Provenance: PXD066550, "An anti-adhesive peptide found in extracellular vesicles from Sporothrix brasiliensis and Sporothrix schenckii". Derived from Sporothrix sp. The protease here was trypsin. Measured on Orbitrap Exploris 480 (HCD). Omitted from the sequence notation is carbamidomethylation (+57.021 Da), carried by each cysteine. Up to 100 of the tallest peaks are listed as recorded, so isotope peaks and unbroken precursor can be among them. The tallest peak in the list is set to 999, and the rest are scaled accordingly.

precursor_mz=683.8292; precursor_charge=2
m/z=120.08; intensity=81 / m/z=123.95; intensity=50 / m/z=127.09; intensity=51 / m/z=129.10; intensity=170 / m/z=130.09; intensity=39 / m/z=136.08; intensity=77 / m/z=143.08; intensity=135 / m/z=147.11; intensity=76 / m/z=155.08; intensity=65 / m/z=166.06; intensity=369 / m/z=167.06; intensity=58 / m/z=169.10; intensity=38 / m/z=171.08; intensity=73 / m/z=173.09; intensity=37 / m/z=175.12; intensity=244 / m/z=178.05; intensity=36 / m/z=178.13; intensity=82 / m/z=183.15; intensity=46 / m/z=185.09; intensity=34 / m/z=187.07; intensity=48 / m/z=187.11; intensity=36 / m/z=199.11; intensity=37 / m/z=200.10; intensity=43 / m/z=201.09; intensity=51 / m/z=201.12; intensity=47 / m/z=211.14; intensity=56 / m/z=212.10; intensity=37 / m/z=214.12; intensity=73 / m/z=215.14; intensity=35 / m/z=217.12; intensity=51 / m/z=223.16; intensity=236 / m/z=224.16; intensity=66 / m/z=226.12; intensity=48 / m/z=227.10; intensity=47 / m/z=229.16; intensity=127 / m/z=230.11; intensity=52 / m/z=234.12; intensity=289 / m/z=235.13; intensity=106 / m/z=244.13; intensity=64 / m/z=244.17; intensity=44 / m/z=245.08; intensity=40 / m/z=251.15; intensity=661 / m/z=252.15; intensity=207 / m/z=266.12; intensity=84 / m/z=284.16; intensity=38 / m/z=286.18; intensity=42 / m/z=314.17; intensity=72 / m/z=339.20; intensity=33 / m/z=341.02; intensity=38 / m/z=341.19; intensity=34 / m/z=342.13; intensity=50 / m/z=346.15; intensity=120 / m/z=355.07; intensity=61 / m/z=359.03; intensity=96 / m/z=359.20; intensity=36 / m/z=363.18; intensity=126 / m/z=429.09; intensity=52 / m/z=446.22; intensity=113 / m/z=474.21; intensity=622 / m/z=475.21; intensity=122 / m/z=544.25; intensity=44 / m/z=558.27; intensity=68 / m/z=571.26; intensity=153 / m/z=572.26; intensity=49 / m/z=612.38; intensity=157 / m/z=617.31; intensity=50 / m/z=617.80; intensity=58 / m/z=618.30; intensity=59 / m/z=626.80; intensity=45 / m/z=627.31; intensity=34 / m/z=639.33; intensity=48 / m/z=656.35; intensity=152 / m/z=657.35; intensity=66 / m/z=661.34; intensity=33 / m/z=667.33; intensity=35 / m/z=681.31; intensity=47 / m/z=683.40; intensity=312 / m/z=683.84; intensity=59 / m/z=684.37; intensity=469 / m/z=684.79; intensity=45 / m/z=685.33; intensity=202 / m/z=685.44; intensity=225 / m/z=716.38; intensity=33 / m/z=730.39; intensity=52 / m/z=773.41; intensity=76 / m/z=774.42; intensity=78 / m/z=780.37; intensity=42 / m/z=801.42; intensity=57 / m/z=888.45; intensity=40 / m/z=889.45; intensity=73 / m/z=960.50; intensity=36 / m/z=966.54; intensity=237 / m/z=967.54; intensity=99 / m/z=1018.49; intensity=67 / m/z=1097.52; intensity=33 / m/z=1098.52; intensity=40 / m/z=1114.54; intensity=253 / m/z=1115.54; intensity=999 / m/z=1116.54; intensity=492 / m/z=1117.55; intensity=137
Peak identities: {"147.11": "y1 +K", "544.25": "y4 +SYM(+15.99)", "681.31": "y5 +H", "780.37": "y6 +V", "143.08": "b2 +AA", "214.12": "b3 +A", "474.21": "b5 +EM", "129.10": "y1-H2O", "130.09": "y1-NH3", "617.31": "y5-CH4SO", "716.38": "y6-CH4SO", "960.50": "y8-CH4SO", "136.08": "imm. Y", "475.21": "b5 M+1"}
Peptide: AAAEMLVHSYM(+15.99)K
Estimated probability: 90%
Close rivals: none found
Mods: oxidation on M11 | Intensity explained: 14% | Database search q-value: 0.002 | Neutral mass: 1365.644 Da